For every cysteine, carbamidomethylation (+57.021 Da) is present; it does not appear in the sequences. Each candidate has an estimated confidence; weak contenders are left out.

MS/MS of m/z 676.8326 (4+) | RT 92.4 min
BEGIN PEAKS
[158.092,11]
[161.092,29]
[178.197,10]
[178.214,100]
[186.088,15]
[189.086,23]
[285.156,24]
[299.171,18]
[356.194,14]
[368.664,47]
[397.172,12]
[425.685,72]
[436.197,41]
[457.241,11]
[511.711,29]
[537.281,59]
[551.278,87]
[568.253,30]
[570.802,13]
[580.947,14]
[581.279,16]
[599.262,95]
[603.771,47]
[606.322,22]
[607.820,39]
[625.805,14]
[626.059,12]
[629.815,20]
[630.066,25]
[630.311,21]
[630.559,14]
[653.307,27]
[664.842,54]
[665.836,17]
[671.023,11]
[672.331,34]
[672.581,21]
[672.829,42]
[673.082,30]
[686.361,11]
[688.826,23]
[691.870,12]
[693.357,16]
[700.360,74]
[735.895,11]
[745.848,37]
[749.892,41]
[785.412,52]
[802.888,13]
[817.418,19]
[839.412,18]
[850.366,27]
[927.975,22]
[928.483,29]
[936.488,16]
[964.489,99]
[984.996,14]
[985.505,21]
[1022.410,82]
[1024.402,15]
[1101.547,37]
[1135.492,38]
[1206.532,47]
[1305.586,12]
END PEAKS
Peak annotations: {"y1-NH3": 158.092, "a2": 161.092, "int. NA": 186.088, "b2": 189.086, "int. NAV": 285.156, "int. LNA": 299.171, "int. NAVA": 356.194, "y5^2": 368.664, "y6^2": 397.172, "y7^2": 425.685, "y3": 436.197, "y9^2": 511.711, "b9^2": 551.278, "y10^2": 568.253, "y16^3": 580.947, "y16^3 M+1": 581.279, "y4": 599.262, "y11^2": 603.771, "b10^2": 607.820, "y22^4": 629.815, "y22^4 M+1": 630.066, "y22^4 M+2": 630.311, "y22^4 M+3": 630.559, "y12^2": 653.307, "b11^2": 664.842, "precursor-H2O^4": 672.331, "precursor-NH3^4": 672.581, "precursor-NH3^4 M+1": 672.829, "precursor-NH3^4 M+2": 673.082, "y13^2": 688.826, "b12^2": 700.360, "y14^2": 745.848, "b13^2": 749.892, "b14^2": 785.412, "b7": 817.418, "y22^3": 839.412, "y7": 850.366, "b17^2": 927.975, "b17^2 M+1": 928.483, "a8": 936.488, "b8": 964.489, "b19^2": 984.996, "b19^2 M+1": 985.505, "y9": 1022.410, "b9": 1101.547, "y10": 1135.492, "y11": 1206.532, "y12": 1305.586}
First choice: TSPDRIFFHLNAVALGDGGHYTCR, secure
Modifications: only the fixed ones
Formula: C119H178N36O35S
Mass error: +1.4 ppm
Matched intensity: 83%
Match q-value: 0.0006
From protein: Alpha-1-B glycoprotein (A1BG, F7FJQ0)
Protein's organism: Macaca mulatta
Neutral mass: 2703.301 Da
Residues the ladder does not order: T1-S2, P3-F7, G16-D17, T22-R24

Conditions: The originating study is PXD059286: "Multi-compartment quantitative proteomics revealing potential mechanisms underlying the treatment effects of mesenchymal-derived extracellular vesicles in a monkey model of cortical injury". Material from Macaca mulatta was analysed. Sample details: material: depleted plasma; health: cortical injury of primary motor cortex; time: 14 days after injury (before second infusion). Digestion protease: trypsin. Instrument used: Orbitrap Fusion Lumos. Fragmentation used: HCD.